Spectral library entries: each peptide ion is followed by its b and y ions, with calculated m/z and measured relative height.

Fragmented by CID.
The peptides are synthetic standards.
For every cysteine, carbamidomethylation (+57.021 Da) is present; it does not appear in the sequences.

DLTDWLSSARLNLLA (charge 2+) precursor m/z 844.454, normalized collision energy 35
316.223	10	y3
330.166	10	b3
385.748	20	y7^2
430.266	10	y4
445.193	20	b4
543.350	30	y5
573.283	30	b10^2
622.362	20	y11^2
629.825	50	b11^2
631.272	60	b5
679.875	40	y12^2
686.846	130	b12^2
699.451	120	y6
730.399	210	y13^2
743.388	589	b13^2
744.356	420	b6
770.488	100	y7
786.941	130	y14^2
799.930	999	b14^2
831.388	50	b7
857.520	120	y8
918.420	40	b8
944.552	290	y9
989.457	50	b9
1057.636	260	y10
1145.559	50	b10
1243.716	40	y11
1258.643	80	b11
1358.743	30	y12
1372.686	60	b12
1485.770	40	b13

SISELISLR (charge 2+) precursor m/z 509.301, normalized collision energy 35
175.119	30	y1
201.123	250	b2
288.203	140	y2
375.235	509	y3
409.243	110	y7^2
417.198	50	b4
465.785	20	y8^2
488.319	390	y4
530.282	130	b5
601.403	150	y5
643.366	190	b6
730.398	110	b7
817.478	999	y7
843.482	20	b8

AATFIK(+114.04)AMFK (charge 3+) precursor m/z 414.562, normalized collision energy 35
143.081	100	b2
147.113	40	y1
213.114	20	y3^2
244.129	40	b3
248.633	50	y4^2
294.181	260	y2
369.702	599	y5^2
373.713	150	b6^2
391.198	50	b4
425.222	190	y3
426.244	270	y6^2
474.752	20	b8^2
496.259	519	y4
499.778	250	y7^2
504.282	100	b5
548.286	20	b9^2
550.302	999	y8^2
585.821	280	y9^2
738.397	40	y5
851.481	20	y6

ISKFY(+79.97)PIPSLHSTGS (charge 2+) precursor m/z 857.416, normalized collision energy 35
264.119	20	y3
329.218	30	b3
344.667	40	y7^2
393.193	30	y8^2
449.735	10	y9^2
476.287	110	b4
488.210	90	y5
498.261	10	y10^2
601.294	70	y6
613.815	40	b10^2
619.776	50	y11^2
682.344	300	b11^2
688.326	120	y7
693.310	10	y12^2
719.316	509	b5
725.860	430	b12^2
757.358	559	y13^2
776.384	190	b13^2
785.379	999	y8
800.874	270	y14^2
804.895	240	b14^2
816.369	150	b6
898.463	20	y9
929.453	919	b7
995.516	549	y10
1026.506	80	b8
1113.538	30	b9
1226.622	190	b10
1238.545	180	y11
1363.681	110	b11
1385.614	230	y12
1513.709	20	y13

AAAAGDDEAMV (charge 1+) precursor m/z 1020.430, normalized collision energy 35
457.204	30	b6
572.231	50	b7
701.274	150	b8
736.282	70	y7
772.311	450	b9
807.319	140	y8
878.356	100	y9
903.351	999	b10
949.393	10	y10

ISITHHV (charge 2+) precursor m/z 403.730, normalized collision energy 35
201.123	390	b2
255.145	150	y2
303.672	370	y5^2
314.207	20	b3
345.190	270	b6^2
347.188	599	y6^2
392.204	200	y3
415.255	30	b4
493.252	589	y4
552.314	30	b5
606.336	999	y5
689.373	120	b6
693.368	599	y6

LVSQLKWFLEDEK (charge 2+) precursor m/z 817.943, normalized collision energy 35
276.155	170	y2
300.192	20	b3
391.182	130	y3
428.250	60	b4
520.225	130	y4
541.334	150	b5
547.779	10	y8^2
558.334	30	b9^2
604.322	30	y9^2
633.309	180	y5
668.351	40	y10^2
669.429	70	b6
680.369	20	b11^2
711.867	999	y11^2
744.890	20	b12^2
761.401	150	y12^2
780.377	360	y6
855.509	160	b7
966.457	969	y7
1002.577	130	b8
1094.552	589	y8
1115.661	130	b9
1207.636	250	y9
1244.704	150	b10
1335.694	30	y10
1359.731	450	b11
1422.726	200	y11
1488.773	100	b12

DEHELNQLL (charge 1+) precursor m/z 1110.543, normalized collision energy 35
382.136	20	b3
511.178	140	b4
624.262	180	b5
729.414	20	y6
738.305	170	b6
866.473	649	y7
979.448	999	b8
995.516	60	y8